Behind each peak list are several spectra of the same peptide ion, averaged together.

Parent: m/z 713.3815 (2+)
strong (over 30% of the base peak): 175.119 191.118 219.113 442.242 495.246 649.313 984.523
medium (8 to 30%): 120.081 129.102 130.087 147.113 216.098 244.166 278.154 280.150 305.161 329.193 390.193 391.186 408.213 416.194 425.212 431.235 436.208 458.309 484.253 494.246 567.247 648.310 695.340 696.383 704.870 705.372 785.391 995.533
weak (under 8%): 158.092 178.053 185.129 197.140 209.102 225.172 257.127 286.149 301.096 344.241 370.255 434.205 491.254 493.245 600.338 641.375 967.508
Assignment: RLGDAKPAGEQQR (confidence 0.90)
Molecular formula: C58H100N22O20 | Intensity explained: 33% | Cleavages seen: 4 of 12 | Source protein: ATP-dependent RNA helicase RhlE (rhlE, P25888) | Position in protein: 431-443 | Residues the ladder does not order: R1-D4, A5-K6, P7-E10
Fragment annotation:
158.092 y_1-NH3
175.119 y_1
286.149 y_2-NH3
425.212 b_4-NH3
431.235 y_3
442.242 b_4
484.253 y_9-NH3++
641.375 b_6
704.870 prec-NH3++
705.372 prec-NH3++ isotope
785.391 y_7
984.523 y_9
995.533 b_10

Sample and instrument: The sample was prepared from Escherichia coli. The spectra were recorded with HCD fragmentation.